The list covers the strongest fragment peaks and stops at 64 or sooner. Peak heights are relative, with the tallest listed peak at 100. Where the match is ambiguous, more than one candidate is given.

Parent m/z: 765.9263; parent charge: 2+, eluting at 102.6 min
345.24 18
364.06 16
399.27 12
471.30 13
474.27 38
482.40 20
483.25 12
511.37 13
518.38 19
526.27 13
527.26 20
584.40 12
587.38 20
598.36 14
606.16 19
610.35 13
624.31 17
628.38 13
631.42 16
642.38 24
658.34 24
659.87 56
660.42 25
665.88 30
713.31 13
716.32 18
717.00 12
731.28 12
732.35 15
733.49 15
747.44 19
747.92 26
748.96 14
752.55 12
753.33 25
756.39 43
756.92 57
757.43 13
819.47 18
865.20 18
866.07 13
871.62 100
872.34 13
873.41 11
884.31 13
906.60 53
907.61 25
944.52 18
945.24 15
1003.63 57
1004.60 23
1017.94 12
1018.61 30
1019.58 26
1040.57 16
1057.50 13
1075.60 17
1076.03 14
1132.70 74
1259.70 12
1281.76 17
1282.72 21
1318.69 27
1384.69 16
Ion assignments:
mz,ion
345.24,y3
399.27,b4
474.27,y4
587.38,y5
631.42,y12^2
642.38,b7-18
659.87,y13^2
660.42,b7
756.92,precursor-18^2
871.62,y8
944.52,b10
1018.61,y9
1040.57,b11-17
1057.50,b11
1075.60,y10
1132.70,y11
1318.69,y13
1384.69,b14
Call: VLGEGGFGQVIEVVK - uncertain, 60%; alternatively VLGEGGFGQVLEVVK - outside chance, 35%
Neutral mass: 1529.838 Da

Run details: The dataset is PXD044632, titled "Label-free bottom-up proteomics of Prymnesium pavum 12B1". The sample derives from Prymnesium parvum. Sample details: strain: 12B1; material: lyophilized cell pellet; extract: tryptic peptides (urea/SDS lysate). The sample was digested using trypsin. The instrument in this experiment was Orbitrap Fusion; ions were fragmented by CID. Expect fragment mass errors of up to 0.5 m/z.